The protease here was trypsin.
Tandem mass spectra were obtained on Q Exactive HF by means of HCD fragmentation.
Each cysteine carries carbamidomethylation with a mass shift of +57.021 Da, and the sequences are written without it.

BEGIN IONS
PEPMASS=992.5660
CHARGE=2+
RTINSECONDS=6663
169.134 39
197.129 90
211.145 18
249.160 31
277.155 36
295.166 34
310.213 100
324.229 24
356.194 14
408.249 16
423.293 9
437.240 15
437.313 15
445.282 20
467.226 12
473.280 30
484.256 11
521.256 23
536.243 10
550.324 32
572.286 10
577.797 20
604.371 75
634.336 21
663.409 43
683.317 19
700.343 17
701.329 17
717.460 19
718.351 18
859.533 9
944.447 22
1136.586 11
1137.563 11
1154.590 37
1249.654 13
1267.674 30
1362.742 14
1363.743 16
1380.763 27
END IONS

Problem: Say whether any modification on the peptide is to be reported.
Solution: None.

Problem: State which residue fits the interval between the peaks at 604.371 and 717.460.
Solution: The gap comes to 113.089. The residue that fits is leucine or isoleucine (L/I), residue mass 113.084.

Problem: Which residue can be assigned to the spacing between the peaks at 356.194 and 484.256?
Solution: That is a gap of 128.062, so it matches glutamine (Q) (residue mass 128.059).

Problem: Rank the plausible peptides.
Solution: QNLQSFPEPLIIPVLYL
How sure: secure, 99%
Alternatives: none in contention

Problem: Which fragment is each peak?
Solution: 310.213 int. IPV; 197.129 int. PV; 604.371 y5; 663.409 int. PEPLII; 169.134 int. PV-CO; 1154.590 b10; 277.155 y2-H2O; 295.166 y2; 550.324 int. PEPLI; 473.280 int. PVLY; 1267.674 b11; 1380.763 b12; 324.229 int. PLI; 944.447 b8; 717.460 y6; 718.351 b6; 211.145 int. PL; 700.343 b6-H2O; 701.329 b6-NH3; 408.249 y3; 1363.743 b12-NH3; 437.240 int. PEPL; 437.313 int. PLII; 1362.742 b12-H2O; 356.194 b3; 1249.654 b11-H2O; 467.226 b4-NH3; 484.256 b4; 1136.586 b10-H2O; 1137.563 b10-NH3

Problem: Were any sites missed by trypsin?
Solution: No, none.